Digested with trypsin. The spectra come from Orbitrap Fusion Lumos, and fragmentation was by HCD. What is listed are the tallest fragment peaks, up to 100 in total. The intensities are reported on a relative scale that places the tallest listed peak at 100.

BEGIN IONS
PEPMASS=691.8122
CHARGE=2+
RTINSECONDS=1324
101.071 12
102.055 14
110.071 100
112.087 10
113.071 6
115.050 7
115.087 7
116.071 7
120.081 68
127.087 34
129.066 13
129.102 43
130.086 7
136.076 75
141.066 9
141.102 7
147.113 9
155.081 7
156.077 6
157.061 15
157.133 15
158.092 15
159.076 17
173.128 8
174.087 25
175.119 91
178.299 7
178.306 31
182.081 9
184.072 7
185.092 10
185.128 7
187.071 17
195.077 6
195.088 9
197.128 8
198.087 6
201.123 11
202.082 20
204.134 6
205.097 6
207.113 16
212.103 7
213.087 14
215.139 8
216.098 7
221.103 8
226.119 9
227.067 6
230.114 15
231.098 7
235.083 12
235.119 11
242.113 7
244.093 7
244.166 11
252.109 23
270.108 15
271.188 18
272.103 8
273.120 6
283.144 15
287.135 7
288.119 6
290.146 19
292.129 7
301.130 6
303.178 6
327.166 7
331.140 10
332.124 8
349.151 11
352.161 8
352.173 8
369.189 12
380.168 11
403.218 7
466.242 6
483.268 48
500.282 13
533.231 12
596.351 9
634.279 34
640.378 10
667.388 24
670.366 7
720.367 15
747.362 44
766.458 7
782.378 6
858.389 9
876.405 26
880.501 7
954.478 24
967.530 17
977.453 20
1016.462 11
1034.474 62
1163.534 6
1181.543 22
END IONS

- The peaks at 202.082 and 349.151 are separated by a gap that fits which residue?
  Subtraction gives 147.069, which matches the residue mass of phenylalanine (F) (147.068).

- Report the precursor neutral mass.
  Neutral mass: 1381.610 Da; formula: (m/z − 1.00728) × 2.

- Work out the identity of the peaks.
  [(175.119, "y1"), (290.146, "y2"), (533.231, "y4"), (634.279, "y5"), (747.362, "y6"), (876.405, "y7"), (977.453, "y8"), (1034.474, "y9"), (1181.543, "y10"), (202.082, "b2"), (349.151, "b3"), (158.092, "y1-NH3"), (273.120, "y2-NH3"), (858.389, "y7-H2O"), (1016.462, "y9-H2O"), (1163.534, "y10-H2O"), (184.072, "b2-H2O"), (331.140, "b3-H2O"), (332.124, "b3-NH3"), (174.087, "a2"), (270.108, "internal GTE-H2O"), (288.119, "internal GTE"), (292.129, "internal SFG"), (102.055, "Imm-E"), (112.087, "Imm-R-NH3"), (120.081, "Imm-F")]

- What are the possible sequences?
  NSFGTELTNEDR
Certainty: 99%

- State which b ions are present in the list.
  b2 and b3.